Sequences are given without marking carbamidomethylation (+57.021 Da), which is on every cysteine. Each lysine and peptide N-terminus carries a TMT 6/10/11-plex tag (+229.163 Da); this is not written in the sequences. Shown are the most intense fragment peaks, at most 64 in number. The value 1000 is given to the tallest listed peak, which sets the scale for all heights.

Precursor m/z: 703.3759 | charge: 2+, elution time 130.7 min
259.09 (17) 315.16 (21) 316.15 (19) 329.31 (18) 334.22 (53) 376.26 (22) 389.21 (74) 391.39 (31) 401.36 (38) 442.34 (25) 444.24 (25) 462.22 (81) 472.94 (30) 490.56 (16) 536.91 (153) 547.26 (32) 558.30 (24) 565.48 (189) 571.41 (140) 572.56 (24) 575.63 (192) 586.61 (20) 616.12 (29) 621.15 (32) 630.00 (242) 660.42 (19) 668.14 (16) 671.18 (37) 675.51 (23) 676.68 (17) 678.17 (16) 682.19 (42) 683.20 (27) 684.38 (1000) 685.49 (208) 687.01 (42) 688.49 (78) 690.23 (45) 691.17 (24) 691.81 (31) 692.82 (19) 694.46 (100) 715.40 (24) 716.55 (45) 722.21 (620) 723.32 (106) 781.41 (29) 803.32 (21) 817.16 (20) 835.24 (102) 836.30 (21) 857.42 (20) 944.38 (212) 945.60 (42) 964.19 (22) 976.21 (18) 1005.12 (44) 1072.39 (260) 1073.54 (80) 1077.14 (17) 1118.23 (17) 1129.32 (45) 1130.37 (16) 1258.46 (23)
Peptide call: VLELPYQGEE
Assignment confidence: very strong, 99%
Mods: only the fixed ones; Elemental formula: C61[13C]4H101N12[15N]O21; Monoisotopic mass: 1404.7340 Da; Precursor mass error: +2.3 ppm; Cleavages seen: 7 of 9; From protein: Leukocyte elastase inhibitor (SERPINB1, P30740); Position in protein: 216-225; Protein's organism: Homo sapiens
Peaks accounted for: 334.22: y3, 442.34: b2, 444.24: y4-H2O, 462.22: y4, 571.41: b3, 572.56: b3 13C, 684.38: b4, 685.49: b4 13C, 694.46: p-H2O^2, 722.21: y6, 723.32: y6 13C, 781.41: b5, 835.24: y7, 836.30: y7 13C, 944.38: b6, 1072.39: b7, 1073.54: b7 13C, 1258.46: b9

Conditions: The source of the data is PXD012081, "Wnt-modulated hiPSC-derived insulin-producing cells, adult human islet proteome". The biological source of the sample is Homo sapiens. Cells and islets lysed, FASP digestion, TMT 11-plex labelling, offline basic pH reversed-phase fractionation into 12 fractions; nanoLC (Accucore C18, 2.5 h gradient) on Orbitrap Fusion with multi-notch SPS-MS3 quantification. The sample: run type: fraction series; material: hiPSC-derived pancreatic endocrine cells and adult pancreatic islets (mixed in TMT pool); extract: basic pH reversed-phase peptide fraction. The protein sample was treated with trypsin for digestion. Which instrument and fragmentation? Orbitrap Fusion and CID. MS2 resolution: low (0.5 m/z tolerance).